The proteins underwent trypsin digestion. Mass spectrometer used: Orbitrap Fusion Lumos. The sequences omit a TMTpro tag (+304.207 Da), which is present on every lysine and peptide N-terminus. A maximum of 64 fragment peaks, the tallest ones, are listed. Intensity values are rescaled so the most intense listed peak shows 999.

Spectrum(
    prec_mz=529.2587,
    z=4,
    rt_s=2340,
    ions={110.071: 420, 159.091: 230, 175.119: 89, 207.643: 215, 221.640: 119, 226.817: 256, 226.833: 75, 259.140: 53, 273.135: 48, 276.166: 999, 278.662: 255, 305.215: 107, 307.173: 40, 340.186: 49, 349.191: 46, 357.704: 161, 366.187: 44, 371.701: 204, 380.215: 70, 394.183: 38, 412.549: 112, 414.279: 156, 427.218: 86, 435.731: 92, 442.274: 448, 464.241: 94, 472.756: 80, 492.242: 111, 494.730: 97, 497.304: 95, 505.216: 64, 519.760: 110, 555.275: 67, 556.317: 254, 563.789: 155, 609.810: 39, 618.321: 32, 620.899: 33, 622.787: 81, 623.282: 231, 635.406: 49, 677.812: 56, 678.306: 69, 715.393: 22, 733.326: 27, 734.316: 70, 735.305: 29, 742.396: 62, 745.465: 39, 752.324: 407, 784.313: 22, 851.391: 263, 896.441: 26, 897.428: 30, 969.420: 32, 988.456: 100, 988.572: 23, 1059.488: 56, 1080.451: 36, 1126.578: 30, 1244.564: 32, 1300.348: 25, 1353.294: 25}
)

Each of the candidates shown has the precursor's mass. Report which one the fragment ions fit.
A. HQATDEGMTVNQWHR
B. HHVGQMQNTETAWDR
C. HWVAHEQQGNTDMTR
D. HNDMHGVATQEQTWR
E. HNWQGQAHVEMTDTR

E
b and y ion matches: 3 for A, 3 for B, 5 for C, 5 for D and 21 for E.

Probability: 99%
Fragment matches: 175.119 (y1 +R), 276.166 (y2 +T), 492.242 (y4 +TD), 623.282 (y5 +M), 752.324 (y6 +E), 851.391 (y7 +V), 988.456 (y8 +H), 494.730 (y8(2+)), 1059.488 (y9 +A), 1244.564 (y11 +GQ), 622.787 (y11(2+)), 442.274 (b1 +H), 221.640 (b1(2+)), 556.317 (b2 +N), 278.662 (b2(2+)), 742.396 (b3 +W), 371.701 (b3(2+)), 435.731 (b4(2+) +Q), 464.241 (b5(2+) +G), 1126.578 (b7 +QA), 563.789 (b7(2+)), 259.140 (y2-NH3), 734.316 (y6-H2O), 677.812 (y12-H2O(2+)), 678.306 (y12-NH3(2+)), 427.218 (b4-NH3(2+)), 519.760 (b6-NH3(2+)), 555.275 (b7-NH3(2+)), 414.279 (a1), 394.183 (internal GQAH), 110.071 (imm. H), 159.091 (imm. W), 305.215 (cleaved tag)